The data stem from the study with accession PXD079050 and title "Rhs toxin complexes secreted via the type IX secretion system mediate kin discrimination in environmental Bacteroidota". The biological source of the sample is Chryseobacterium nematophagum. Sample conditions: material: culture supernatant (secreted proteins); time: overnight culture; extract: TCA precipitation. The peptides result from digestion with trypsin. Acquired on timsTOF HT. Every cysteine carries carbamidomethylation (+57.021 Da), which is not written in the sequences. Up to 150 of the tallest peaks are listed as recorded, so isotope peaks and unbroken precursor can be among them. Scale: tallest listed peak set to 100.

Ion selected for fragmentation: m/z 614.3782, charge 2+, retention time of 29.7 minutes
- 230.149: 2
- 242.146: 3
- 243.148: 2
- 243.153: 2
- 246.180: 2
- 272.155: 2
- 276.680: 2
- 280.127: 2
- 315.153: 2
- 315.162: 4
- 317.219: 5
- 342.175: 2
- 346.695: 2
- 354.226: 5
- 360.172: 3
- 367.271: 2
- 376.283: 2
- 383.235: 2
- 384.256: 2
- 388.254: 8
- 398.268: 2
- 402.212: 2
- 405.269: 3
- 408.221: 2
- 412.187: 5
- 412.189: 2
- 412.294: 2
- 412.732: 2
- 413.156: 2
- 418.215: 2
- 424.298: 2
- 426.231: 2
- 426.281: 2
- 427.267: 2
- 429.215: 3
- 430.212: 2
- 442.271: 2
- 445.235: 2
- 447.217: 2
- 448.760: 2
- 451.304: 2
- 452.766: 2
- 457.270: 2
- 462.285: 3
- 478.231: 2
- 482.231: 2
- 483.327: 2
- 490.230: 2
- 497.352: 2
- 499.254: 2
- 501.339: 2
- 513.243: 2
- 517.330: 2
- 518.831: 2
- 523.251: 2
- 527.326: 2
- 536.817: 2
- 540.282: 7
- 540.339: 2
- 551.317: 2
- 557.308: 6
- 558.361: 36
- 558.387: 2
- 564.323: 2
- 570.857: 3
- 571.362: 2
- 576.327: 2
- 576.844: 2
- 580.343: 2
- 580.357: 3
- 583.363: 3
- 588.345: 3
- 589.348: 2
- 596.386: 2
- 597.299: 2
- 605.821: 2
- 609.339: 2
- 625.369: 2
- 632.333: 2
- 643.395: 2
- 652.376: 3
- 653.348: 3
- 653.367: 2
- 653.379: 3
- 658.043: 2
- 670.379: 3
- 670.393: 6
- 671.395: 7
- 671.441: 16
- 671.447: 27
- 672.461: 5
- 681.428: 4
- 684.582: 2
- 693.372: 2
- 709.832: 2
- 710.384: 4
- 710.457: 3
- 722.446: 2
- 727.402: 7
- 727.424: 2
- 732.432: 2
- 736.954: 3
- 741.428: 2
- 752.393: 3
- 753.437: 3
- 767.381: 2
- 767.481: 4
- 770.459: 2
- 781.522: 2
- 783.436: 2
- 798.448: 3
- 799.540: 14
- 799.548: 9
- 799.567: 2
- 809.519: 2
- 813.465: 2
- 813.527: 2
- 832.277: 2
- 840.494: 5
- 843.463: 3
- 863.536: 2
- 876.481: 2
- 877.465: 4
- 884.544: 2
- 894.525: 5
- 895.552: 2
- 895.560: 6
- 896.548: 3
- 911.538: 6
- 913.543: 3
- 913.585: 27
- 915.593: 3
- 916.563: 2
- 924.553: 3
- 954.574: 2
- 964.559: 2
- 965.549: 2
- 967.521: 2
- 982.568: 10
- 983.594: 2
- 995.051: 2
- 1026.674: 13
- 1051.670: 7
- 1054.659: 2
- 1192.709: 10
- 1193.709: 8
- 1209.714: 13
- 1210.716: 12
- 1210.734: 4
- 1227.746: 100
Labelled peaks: 246.18 y2 | 317.22 y3 | 388.25 y4 | 501.34 y5 | 558.36 y6 | 671.45 y7 | 799.54 y8 | 913.59 y9 | 1026.67 y10 | 570.86 y11 2+ | 315.16 b3 | 429.22 b4 | 557.31 b5 | 670.39 b6 | 727.40 b7 | 840.49 b8 | 911.54 b9 | 982.57 b10 | 896.55 y9-NH3 | 412.19 b4-NH3 | 540.28 b5-NH3 | 652.38 b6-H2O | 653.37 b6-NH3 | 710.38 b7-NH3 | 964.56 b10-H2O | 965.55 b10-NH3 | 954.57 a10 | 1227.75 p | 342.18 int NLN | 412.29 int KIGL | 571.36 y11 2+ M+1
Best match: SNLNKIGLAAVK, 99%
Formula: C54H98N16O16
Error: +5.8 ppm
Share of listed intensity explained: 49%
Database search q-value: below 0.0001
Measured neutral mass: 1226.742 Da